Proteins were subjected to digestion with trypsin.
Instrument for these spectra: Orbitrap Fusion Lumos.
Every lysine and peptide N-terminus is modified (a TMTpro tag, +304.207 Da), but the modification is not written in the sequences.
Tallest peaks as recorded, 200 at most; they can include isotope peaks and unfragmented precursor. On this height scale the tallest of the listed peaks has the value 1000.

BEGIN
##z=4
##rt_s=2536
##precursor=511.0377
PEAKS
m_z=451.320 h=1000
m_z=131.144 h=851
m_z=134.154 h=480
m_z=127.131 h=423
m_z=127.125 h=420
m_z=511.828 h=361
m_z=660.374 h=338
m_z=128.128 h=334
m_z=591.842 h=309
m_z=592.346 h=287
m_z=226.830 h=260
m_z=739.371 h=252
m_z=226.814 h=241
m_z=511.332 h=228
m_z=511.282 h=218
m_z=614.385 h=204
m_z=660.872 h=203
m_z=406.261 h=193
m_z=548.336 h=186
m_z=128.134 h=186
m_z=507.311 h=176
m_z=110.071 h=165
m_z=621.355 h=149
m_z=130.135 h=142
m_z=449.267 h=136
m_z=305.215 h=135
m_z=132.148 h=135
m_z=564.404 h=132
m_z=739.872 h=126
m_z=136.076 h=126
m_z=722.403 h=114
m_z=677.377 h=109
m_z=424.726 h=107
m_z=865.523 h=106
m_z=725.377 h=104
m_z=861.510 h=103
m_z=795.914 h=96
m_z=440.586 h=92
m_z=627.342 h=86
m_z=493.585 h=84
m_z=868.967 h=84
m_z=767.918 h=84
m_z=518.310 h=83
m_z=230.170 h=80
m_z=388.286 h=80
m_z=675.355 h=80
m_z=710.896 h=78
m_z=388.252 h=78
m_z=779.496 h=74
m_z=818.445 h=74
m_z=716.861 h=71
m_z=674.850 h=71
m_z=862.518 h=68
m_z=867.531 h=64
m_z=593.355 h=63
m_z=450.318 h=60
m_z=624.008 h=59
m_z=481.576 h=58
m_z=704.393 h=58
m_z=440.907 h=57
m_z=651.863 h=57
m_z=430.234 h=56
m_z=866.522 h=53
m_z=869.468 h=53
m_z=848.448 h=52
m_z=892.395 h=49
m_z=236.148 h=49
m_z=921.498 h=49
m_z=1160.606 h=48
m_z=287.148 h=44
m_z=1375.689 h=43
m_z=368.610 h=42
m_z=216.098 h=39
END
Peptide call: TTNTHFRGEELK [near certain]
Formula: C77[13C]14H147N21[15N]4O27; Monoisotopic mass: 2040.1249 Da; Precursor mass error: -1.6 ppm; Matched intensity: 66%; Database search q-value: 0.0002
What each peak is: 451.320 y1+; 131.144 reporter ion; 134.154 reporter ion; 127.131 reporter ion; 127.125 reporter ion; 660.374 y8++; 128.128 reporter ion; 591.842 y7++; 592.346 y7++ 13C; 739.371 b10++; 660.872 y8++ 13C; 406.261 b1+; 128.134 reporter ion; 507.311 b2+; 110.071 imm(H); 621.355 b3+; 130.135 reporter ion; 305.215 intact tag; 132.148 reporter ion; 564.404 y2+; 739.872 b10++ 13C; 722.403 b4+; 861.510 y5-H2O+; 795.914 b11++; 440.586 y8+++; 767.918 y10++; 518.310 y6++; 675.355 b9++ 13C; 710.896 y9++; 818.445 y11++; 674.850 b9++; 862.518 y5-H2O+ 13C; 704.393 b4-H2O+; 651.863 y8-NH3++; 430.234 b5++; 216.098 internal-TN